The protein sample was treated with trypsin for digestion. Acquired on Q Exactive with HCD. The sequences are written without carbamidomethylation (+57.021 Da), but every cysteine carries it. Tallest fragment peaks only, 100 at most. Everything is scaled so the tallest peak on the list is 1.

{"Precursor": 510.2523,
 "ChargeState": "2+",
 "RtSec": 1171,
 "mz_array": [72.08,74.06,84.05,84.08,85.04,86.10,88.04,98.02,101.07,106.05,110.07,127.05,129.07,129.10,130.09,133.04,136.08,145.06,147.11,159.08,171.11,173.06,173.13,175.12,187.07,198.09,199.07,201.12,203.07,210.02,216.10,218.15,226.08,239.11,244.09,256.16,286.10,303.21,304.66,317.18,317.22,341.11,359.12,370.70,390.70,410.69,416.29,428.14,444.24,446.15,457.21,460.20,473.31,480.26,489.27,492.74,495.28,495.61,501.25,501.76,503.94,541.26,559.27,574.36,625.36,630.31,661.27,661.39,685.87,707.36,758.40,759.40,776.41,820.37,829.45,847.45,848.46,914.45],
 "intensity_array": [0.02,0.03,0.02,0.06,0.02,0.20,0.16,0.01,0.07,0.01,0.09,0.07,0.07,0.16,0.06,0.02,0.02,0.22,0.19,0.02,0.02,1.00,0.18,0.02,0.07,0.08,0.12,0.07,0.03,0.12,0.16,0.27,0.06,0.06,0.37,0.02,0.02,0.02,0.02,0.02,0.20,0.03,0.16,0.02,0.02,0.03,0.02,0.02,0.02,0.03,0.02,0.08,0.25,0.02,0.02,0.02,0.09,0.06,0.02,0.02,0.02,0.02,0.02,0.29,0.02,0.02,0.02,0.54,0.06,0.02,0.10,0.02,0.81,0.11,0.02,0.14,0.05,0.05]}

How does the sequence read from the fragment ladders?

Precursor m/z 510.2523 at 2+ works out to 1018.490 Da neutral mass.

y ions, from the C-terminus, starting at water plus a proton (19.018):
y1 147.11: +128.09 = K
y2 218.15: +71.04 = A
y3 317.22: +99.07 = V
y4 416.29: +99.07 = V
y5 473.31: +57.02 = G
y6 574.36: +101.05 = T
y7 661.39: +87.03 = S
y8 776.41: +115.02 = D
y9 847.45: +71.04 = A
Final y -> MH+: 172.05 = a gap that may be D + G (this step gives no order)

b fragments, read from the N-terminus, starting with one proton (1.007):
b2 173.06: +172.05 = a gap that may be D + G (this step gives no order)
b3 244.09: +71.03 = A
b4 359.12: +115.03 = D
b5 446.15: +87.03 = S

Partial sequence: [172.05 Da]ADSTGVVAK.

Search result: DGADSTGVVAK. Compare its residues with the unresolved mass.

172.05 Da is DG, whose residues add up to 172.048.
Total: 1018.493 Da calculated, 1018.490 Da from the precursor.

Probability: 0.99
Fragment assignments: 147.11 [y1] | 218.15 [y2] | 317.22 [y3] | 416.29 [y4] | 473.31 [y5] | 574.36 [y6] | 661.39 [y7] | 776.41 [y8] | 847.45 [y9] | 173.06 [b2] | 244.09 [b3] | 359.12 [b4] | 446.15 [b5] | 129.10 [y1-H2O] | 130.09 [y1-NH3] | 201.12 [y2-NH3] | 758.40 [y8-H2O] | 829.45 [y9-H2O] | 226.08 [b3-H2O] | 341.11 [b4-H2O] | 428.14 [b5-H2O] | 88.04 [a1] | 145.06 [a2] | 216.10 [a3] | 501.25 [p-H2O^2] | 101.07 [internal GA-CO] | 129.07 [internal GA] | 159.08 [internal TG] | 171.11 [internal VA] | 187.07 [internal AD] | 203.07 [internal DS] | 256.16 [internal GVV] | 72.08 [V immonium] | 74.06 [T immonium] | 84.08 [K-NH3 immonium]